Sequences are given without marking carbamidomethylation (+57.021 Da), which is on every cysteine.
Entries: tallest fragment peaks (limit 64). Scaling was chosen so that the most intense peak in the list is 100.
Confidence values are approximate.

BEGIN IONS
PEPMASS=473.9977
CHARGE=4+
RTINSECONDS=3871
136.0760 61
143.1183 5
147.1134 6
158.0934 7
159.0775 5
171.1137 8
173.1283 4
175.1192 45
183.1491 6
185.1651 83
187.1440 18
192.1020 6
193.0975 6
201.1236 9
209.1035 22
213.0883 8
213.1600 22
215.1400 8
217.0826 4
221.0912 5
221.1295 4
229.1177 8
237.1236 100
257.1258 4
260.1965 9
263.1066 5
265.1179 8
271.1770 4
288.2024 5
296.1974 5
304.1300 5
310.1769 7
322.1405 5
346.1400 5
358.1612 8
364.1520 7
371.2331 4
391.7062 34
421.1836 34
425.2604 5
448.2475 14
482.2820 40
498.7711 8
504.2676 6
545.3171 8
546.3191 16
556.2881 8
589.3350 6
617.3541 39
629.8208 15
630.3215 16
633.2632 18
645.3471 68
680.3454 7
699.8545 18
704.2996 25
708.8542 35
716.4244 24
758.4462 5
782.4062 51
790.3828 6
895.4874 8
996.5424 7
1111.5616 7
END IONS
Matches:
- VLTYGTFDTLHYGHIR [very strong]
Elemental formula: C88H129N23O24
Mass error: +1.9 ppm
Matched intensity: 71%
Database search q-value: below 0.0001
Protein: Glycerol-3-phosphate cytidylyltransferase (Pden_5025, A1BC41)
Species: Paracoccus denitrificans
Measured neutral mass: 1891.962 Da
Stretches of unproven order: V1-L2
Fragment annotation: [(136.0760, "Imm-Y"), (158.0934, "y1-NH3"), (159.0775, "GT internal"), (175.1192, "y1"), (185.1651, "a2"), (187.1440, "LT-CO internal"), (193.0975, "YG-CO internal"), (213.1600, "b2"), (215.1400, "LT internal"), (217.0826, "DT internal"), (221.0912, "YG internal"), (237.1236, "TY-CO internal"), (265.1179, "TY internal"), (271.1770, "y2-NH3"), (288.2024, "y2"), (296.1974, "b3-H2O"), (304.1300, "TYG-H2O internal"), (322.1405, "TYG internal"), (346.1400, "TFD-H2O internal"), (364.1520, "TFD internal"), (391.7062, "y6^2+"), (425.2604, "y3"), (448.2475, "y7^2+"), (482.2820, "y4"), (498.7711, "y8^2+"), (556.2881, "y9^2+"), (629.8208, "y10^2+"), (630.3215, "y10^2+ 13C"), (645.3471, "y5"), (680.3454, "y11^2+"), (699.8545, "y12-H2O^2+"), (708.8542, "y12^2+"), (782.4062, "b7"), (790.3828, "y13^2+"), (895.4874, "y7"), (996.5424, "y8"), (1111.5616, "b10")]

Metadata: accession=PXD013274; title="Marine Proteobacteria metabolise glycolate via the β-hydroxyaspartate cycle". organism=Paracoccus denitrificans PD1222. The sample: strain: PD1222; material: cells; time: mid-exponential phase; extract: SDS lysate, tryptic peptides (SP3). The protease here was trypsin. Recorded on Q Exactive.